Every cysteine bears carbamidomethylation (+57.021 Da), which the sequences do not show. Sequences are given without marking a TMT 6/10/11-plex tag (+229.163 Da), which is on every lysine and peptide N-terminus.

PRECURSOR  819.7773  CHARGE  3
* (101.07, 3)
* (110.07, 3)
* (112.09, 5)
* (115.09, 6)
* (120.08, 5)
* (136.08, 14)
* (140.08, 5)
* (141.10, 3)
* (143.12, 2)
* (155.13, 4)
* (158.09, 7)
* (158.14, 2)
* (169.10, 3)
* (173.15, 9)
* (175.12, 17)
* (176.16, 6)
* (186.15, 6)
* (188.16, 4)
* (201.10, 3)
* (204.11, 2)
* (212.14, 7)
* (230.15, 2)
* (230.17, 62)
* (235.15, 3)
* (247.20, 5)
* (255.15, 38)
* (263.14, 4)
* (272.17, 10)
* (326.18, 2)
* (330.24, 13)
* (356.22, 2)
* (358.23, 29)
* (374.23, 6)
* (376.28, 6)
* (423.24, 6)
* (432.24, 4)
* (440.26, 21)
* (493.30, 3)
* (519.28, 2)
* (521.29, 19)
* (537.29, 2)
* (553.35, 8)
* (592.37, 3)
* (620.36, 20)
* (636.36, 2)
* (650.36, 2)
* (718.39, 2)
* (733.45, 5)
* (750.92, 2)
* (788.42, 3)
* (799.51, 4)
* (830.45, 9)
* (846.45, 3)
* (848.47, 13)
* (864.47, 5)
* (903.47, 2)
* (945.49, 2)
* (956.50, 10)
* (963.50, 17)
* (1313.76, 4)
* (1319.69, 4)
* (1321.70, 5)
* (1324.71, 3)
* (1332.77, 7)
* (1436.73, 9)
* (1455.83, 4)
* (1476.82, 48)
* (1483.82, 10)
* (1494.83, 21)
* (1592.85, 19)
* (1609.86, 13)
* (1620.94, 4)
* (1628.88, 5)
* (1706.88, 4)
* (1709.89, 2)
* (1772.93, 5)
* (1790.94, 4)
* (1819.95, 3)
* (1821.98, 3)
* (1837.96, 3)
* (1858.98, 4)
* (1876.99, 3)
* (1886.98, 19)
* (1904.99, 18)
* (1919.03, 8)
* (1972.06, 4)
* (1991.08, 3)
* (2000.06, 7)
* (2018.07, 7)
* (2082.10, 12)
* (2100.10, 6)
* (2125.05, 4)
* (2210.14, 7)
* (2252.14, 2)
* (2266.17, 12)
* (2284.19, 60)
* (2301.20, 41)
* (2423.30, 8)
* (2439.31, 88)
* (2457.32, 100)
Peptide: unassigned

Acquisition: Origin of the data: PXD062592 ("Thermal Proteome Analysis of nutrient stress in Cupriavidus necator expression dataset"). Origin (species): Cupriavidus necator H16. Recorded for this sample: strain: H16; material: cells. Digestion: trypsin. Spectra from Q Exactive. Fragments with a clear isotope pattern were recalculated as singly charged ions.